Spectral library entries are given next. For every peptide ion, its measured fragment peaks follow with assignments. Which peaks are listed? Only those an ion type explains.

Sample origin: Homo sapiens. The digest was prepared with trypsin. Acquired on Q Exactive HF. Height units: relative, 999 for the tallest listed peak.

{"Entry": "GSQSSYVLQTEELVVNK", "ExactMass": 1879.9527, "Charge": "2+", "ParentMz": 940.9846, "msms": [[1608.866, 88, "y14"], [1521.827, 94, "y13"], [1434.757, 144, "y12"], [1271.740, 400, "y11"], [1172.642, 847, "y10"], [1059.563, 415, "y9"], [1041.540, 183, "y9-18"], [931.509, 496, "y8"], [913.493, 114, "y8-18"], [830.458, 210, "y7"], [813.430, 268, "y7-17"], [796.421, 100, "y14-17(2+)"], [709.311, 103, "b7"], [701.423, 203, "y6"], [691.311, 211, "b7-18"], [610.252, 170, "b6"], [592.227, 238, "b6-18"], [572.376, 293, "y5"], [471.246, 81, "internal EELV"], [459.290, 558, "y4"], [447.184, 106, "b5"], [437.205, 116, "internal SSYV"], [429.174, 185, "b5-18"], [360.226, 904, "y3"], [360.149, 363, "b4"], [350.168, 107, "internal SYV"], [343.199, 131, "y3-17"], [342.205, 100, "internal ELV"], [342.139, 245, "b4-18"], [338.137, 182, "internal SSY"], [320.124, 232, "internal SSY-18"], [273.120, 206, "b3"], [263.136, 83, "internal YV"], [261.155, 999, "y2"], [255.110, 231, "b3-18"], [251.104, 104, "internal SY"], [244.129, 178, "y2-17"], [242.151, 104, "internal LQ"], [223.106, 98, "internal SY-28"], [216.097, 324, "internal SQ"], [214.120, 82, "internal VN"], [213.161, 86, "internal VL"], [198.087, 322, "internal SQ-18"], [147.113, 298, "y1"], [145.060, 153, "b2"]]}
Chance of being right: 99%

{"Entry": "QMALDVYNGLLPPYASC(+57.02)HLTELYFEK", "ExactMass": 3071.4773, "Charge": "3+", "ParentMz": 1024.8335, "msms": [[1854.878, 291, "y15"], [1757.829, 79, "y14"], [1660.787, 41, "y13"], [1497.708, 51, "y12"], [1426.679, 75, "y11"], [1201.607, 68, "b11-17"], [1179.605, 83, "y9"], [1087.530, 123, "b10-18"], [1060.520, 42, "y18-18(2+)"], [1042.558, 94, "y8"], [992.440, 50, "b9"], [975.416, 138, "b9-17"], [974.433, 104, "b9-18"], [927.947, 999, "y15(2+)"], [919.421, 87, "y15-17(2+)"], [918.938, 80, "y15-18(2+)"], [879.422, 149, "y14(2+)"], [830.886, 50, "y13(2+)"], [828.398, 59, "y6"], [699.377, 98, "y5"], [658.319, 55, "b6"], [641.290, 89, "b6-17"], [640.314, 85, "b6-18"], [586.287, 171, "y4"], [559.255, 79, "b5"], [542.234, 331, "b5-17"], [541.248, 209, "b5-18"], [448.220, 65, "internal YNGL"], [444.224, 46, "b4"], [429.211, 105, "internal PPYA"], [427.201, 132, "b4-17"], [426.219, 76, "b4-18"], [423.223, 228, "y3"], [398.238, 73, "internal NGLL"], [335.134, 153, "internal YNG"], [331.146, 360, "b3"], [314.115, 185, "b3-17"], [313.132, 103, "b3-18"], [300.157, 282, "internal ALD"], [285.154, 285, "internal NGL"], [278.114, 62, "internal YN"], [276.158, 140, "y2"], [260.107, 299, "b2"], [258.145, 111, "y2-18"], [243.079, 86, "b2-17"], [242.094, 73, "b2-18"], [232.111, 136, "a2"], [229.119, 41, "internal LD"], [185.129, 82, "internal AL"], [172.071, 56, "internal NG"], [157.133, 47, "internal AL-28"], [147.112, 175, "y1"]]}
Chance of being right: 99%